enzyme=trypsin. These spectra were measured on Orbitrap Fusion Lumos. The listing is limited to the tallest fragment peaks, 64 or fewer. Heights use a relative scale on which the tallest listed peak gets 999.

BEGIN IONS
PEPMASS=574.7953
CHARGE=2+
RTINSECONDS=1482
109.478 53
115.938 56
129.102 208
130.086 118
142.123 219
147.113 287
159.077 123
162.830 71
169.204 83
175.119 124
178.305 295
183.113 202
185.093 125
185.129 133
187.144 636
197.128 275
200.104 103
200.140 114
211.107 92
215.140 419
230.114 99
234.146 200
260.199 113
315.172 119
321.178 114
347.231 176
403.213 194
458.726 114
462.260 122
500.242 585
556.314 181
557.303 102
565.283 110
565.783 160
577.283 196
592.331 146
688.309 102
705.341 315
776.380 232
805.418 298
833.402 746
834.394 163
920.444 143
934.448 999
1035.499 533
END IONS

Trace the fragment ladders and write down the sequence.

The neutral mass calculated from the precursor m/z 574.7953 and charge 2+ is 1147.576 Da.

From a start of water plus a proton (19.018), the y ions read from the C-terminal end:
y1 147.113: +128.095 = K
y2 234.146: +87.033 = S
y3 347.231: +113.085 = L/I
y4 462.260: +115.029 = D
y5 577.283: +115.023 = D
y6 705.341: +128.058 = Q
y7 776.380: +71.039 = A
y8 833.402: +57.022 = G
y9 934.448: +101.046 = T
y10 1035.499: +101.051 = T
Step from the final y ion to the whole peptide (MH+): 113.08 = L/I

The matched sequence, ITTGAQDDLSK, has a theoretical mass of 1147.572 Da. These steps cannot tell L from I.

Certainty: very strong, 99%
Assigned peaks: {"y1-H2O+": 129.10, "y1-NH3+": 130.09, "y1+": 147.11, "int(TG)": 159.08, "a2+": 187.14, "b2-H2O+": 197.13, "int(AQ)": 200.10, "b2+": 215.14, "int(TGA)": 230.11, "y2+": 234.15, "y3+": 347.23, "y9-H2O++": 458.73, "y4+": 462.26, "y5+": 577.28, "y6-NH3+": 688.31, "y6+": 705.34, "y7+": 776.38, "y8+": 833.40, "y9+": 934.45, "y10+": 1035.50}